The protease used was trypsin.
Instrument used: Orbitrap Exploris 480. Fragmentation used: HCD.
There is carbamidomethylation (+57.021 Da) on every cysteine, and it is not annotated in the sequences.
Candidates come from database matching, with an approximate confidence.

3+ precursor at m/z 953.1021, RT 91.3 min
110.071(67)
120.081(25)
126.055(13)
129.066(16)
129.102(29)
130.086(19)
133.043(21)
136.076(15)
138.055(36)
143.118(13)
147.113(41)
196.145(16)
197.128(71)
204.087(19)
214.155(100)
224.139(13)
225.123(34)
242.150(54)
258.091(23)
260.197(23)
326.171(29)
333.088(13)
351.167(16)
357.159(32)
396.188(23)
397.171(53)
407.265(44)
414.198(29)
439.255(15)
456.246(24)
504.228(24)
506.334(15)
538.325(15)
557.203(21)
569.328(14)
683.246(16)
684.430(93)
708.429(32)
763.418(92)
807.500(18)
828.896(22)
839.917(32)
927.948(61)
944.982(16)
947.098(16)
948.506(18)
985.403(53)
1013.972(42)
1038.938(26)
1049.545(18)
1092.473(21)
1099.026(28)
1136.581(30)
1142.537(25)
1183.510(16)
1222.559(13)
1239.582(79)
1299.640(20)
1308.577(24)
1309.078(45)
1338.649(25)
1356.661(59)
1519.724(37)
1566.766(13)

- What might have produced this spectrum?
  {"QLGDCSGIGDPTHYGYSTGQPCVFIK": "99%"}

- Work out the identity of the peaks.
  110.071	imm. H
120.081	imm. F
129.102	y1-18
130.086	y1-17
133.043	imm. C(cam)
136.076	imm. Y
147.113	y1
214.155	a2
224.139	b2-18
225.123	b2-17
242.150	b2
258.091	int. PC
260.197	y2
333.088	int. GDC
357.159	int. PCV
396.188	b4-18
397.171	b4-17
407.265	y3
414.198	b4
504.228	int. PCVF
506.334	y4
557.203	b5-17
763.418	y6
828.896	y14^2
927.948	y16^2
947.098	parent-18^3
948.506	y8
985.403	b10-18
1013.972	y18^2
1038.938	b20-18^2
1049.545	y9
1099.026	y20^2
1136.581	y10
1142.537	y21^2
1183.510	b12-18
1222.559	y22^2
1299.640	y11
1308.577	y24^2
1309.078	y24^2 13C
1338.649	y12-18
1356.661	y12
1519.724	y13